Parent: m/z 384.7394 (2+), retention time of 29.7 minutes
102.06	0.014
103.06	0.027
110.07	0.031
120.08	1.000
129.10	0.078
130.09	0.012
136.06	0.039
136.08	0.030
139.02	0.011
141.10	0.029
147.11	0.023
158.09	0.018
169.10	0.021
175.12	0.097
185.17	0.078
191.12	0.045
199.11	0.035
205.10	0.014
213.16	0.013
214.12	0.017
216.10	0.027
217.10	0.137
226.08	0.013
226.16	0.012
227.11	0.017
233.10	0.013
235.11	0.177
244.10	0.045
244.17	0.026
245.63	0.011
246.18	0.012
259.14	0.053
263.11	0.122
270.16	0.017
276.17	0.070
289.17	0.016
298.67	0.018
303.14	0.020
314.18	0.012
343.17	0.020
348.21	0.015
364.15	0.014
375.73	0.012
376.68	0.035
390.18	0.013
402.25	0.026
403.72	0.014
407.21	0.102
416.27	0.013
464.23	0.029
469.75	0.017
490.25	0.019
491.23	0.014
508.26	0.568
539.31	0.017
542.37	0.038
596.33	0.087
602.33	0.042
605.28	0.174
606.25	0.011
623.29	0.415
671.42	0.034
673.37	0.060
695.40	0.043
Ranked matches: none found

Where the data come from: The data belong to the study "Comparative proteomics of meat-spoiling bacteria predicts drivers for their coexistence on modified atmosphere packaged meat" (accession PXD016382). Experimental condition: material: bacterial cells; medium: meat simulation medium; time: exponential growth phase. The proteins were cleaved with trypsin. Fragment spectra were generated by HCD and measured on Q Exactive HF-X.